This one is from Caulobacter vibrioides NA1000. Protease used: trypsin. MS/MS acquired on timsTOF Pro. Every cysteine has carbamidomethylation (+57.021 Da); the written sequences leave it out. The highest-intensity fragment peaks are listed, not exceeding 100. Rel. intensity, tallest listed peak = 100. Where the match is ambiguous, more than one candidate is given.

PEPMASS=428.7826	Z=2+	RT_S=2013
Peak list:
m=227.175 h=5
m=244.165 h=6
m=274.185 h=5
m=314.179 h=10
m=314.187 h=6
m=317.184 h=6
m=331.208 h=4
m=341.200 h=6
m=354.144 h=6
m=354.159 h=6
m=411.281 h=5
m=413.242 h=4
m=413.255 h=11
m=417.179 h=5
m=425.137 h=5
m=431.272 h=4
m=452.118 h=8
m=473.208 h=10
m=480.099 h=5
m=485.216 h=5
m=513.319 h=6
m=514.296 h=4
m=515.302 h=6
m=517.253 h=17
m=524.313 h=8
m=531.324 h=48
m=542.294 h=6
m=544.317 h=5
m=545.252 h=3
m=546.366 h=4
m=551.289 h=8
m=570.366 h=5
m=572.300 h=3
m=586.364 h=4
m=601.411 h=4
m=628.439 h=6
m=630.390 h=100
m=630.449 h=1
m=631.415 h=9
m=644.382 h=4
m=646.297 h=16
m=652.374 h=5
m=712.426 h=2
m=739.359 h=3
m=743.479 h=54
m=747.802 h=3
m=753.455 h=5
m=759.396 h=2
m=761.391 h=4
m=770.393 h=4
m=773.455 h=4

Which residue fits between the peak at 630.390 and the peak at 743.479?
Subtraction gives 113.089, which matches the residue mass of leucine or isoleucine (L/I) (113.084).

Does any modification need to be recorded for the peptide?
No, none to report.

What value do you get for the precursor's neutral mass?
855.551 Da, i.e. (m/z − 1.00728) × 2.

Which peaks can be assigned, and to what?
274.185: y2 | 331.208: y3 | 531.324: y5 | 630.390: y6 | 743.479: y7 | 227.175: b2 | 314.179: y3-NH3 | 413.255: y4-NH3 | 513.319: y5-H2O | 514.296: y5-NH3

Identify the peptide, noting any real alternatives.
LLVTVGVR [confident]

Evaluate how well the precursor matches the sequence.
The m/z should be 428.7844 in theory, so the error is -4.1 ppm.